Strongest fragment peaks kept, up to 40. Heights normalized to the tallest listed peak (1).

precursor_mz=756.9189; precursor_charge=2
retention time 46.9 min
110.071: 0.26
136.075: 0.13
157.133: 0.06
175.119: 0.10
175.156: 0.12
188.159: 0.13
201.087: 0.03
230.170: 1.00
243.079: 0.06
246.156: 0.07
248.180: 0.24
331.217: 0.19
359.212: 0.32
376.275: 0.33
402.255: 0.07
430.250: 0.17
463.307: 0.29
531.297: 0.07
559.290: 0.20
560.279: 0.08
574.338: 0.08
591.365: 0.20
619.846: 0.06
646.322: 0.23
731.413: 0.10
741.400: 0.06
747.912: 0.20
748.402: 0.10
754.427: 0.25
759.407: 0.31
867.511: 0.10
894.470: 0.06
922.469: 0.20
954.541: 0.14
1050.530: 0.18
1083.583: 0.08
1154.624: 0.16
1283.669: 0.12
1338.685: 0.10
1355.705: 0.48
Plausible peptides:
1. [TMT6plex]-EAESLYQSK[TMT6plex] (near certain, 99%)
Modifications: a TMT 6/10/11-plex tag on the N-terminus and a TMT 6/10/11-plex tag on K9
Calculated mass: 1511.8237 Da
Mass error: -0.3 ppm
Explained intensity: 74%
Bonds covered: 8 of 8
Organism: Homo sapiens
Matched peaks: 230.170 [tag ion], 376.275 [y1], 359.212 [b1], 759.407 [b5], 463.307 [y2], 754.427 [y4], 646.322 [b4], 747.912 [precursor-H2O 2+], 559.290 [b3], 922.469 [b6], 591.365 [y3], 331.217 [a1], 1050.530 [b7], 430.250 [b2], 1154.624 [y8], 954.541 [y6], 136.075 [immonium Y], 731.413 [a5], 867.511 [y5], 748.402 [precursor-NH3 2+], 574.338 [y3-NH3], 1083.583 [y7], 531.297 [a3], 402.255 [a2], 741.400 [b5-H2O], 894.470 [a6], 201.087 [int. AE]

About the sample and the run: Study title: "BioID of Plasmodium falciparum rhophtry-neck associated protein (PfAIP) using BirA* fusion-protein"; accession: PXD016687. Species of origin: Plasmodium falciparum. Sample details: material: schizont-infected erythrocytes; genotype: PfAIP-2xFKBP-GFP with mCherry-FRB-BirA* ligase; extract: streptavidin enrichment of biotinylated proteins; method: TMT labelling, nanoLC-MS/MS Q Exactive Plus, positive DDA; mixed samples: rapalog-treated and untreated. Proteolytic enzyme: trypsin.